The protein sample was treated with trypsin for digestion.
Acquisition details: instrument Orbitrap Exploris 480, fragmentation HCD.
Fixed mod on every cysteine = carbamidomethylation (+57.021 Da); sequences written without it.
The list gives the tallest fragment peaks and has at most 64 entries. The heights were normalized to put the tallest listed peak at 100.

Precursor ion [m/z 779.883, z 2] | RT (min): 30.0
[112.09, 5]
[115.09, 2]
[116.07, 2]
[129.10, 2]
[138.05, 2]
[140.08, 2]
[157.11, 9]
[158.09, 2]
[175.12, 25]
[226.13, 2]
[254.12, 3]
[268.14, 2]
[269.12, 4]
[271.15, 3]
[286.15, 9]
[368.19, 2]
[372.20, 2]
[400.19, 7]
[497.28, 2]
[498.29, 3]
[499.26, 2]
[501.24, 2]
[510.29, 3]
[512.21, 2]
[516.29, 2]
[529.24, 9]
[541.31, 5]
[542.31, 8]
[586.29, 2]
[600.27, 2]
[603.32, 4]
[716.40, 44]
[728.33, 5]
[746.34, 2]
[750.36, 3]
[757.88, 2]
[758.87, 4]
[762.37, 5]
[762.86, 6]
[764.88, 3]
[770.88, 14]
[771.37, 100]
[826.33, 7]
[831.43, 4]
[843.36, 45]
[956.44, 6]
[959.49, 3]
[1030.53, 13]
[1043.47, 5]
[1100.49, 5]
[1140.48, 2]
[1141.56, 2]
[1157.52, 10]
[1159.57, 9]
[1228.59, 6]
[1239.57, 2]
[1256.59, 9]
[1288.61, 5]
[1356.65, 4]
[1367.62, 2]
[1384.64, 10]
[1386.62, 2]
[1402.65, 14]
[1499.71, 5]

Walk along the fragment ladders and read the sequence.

Precursor at m/z 779.883 and 2+, hence neutral mass 1557.751 Da.

y series | from C-terminus | start H2O + H+ (19.018):
y1 175.12: +156.10 = R
y(n) 516.29: +341.17 = an unread stretch
y(n) 603.32: +87.03 = S
y(n) 716.40: +113.08 = L/I
y(n) 831.43: +115.03 = D
y(n) 959.49: +128.06 = Q
y(n) 1030.53: +71.04 = A
y(n) 1159.57: +129.04 = E
y(n) 1288.61: +129.04 = E
y(n) 1402.65: +114.04 = N
Intact peptide (MH+) less the final y ion: 156.11 = R

b ladder from the N-terminus, baseline proton = 1.007:
b2 271.15: +270.14 = a mass that would fit N + R
b3 400.19: +129.04 = E
b4 529.24: +129.05 = E
b5 600.27: +71.03 = A
b6 728.33: +128.06 = Q
b7 843.36: +115.03 = D
b8 956.44: +113.08 = L/I
b9 1043.47: +87.03 = S
b10 1100.49: +57.02 = G
b11 1157.52: +57.03 = G
b12 1256.59: +99.07 = V
b13 1384.64: +128.05 = Q
From the end of the b ladder to the whole peptide (MH+, less water): 156.11 = R

The matched peptide reads RNEEAQDLSGGVQR and has a calculated mass of 1557.750 Da. Caveat: nothing in these steps tells L from I.

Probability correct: 0.99
Interpreted peaks: 112.09 -> Imm-R-NH3 | 157.11 -> y1-H2O | 158.09 -> y1-NH3 | 175.12 -> y1 | 254.12 -> b2-NH3 | 271.15 -> b2 | 286.15 -> y2-NH3 | 372.20 -> a3 | 400.19 -> b3 | 499.26 -> y5-NH3 | 501.24 -> a4 | 512.21 -> b4-NH3 | 516.29 -> y5 | 529.24 -> b4 | 586.29 -> y6-NH3 | 600.27 -> b5 | 603.32 -> y6 | 716.40 -> y7 | 728.33 -> b6 | 770.88 -> precursor-H2O++ | 771.37 -> precursor-NH3++ | 826.33 -> b7-NH3 | 831.43 -> y8 | 843.36 -> b7 | 956.44 -> b8 | 959.49 -> y9 | 1030.53 -> y10 | 1043.47 -> b9 | 1100.49 -> b10 | 1140.48 -> b11-NH3 | 1141.56 -> y11-H2O | 1157.52 -> b11 | 1159.57 -> y11 | 1228.59 -> a12 | 1239.57 -> b12-NH3 | 1256.59 -> b12 | 1288.61 -> y12 | 1356.65 -> a13 | 1367.62 -> b13-NH3 | 1384.64 -> b13 | 1402.65 -> y13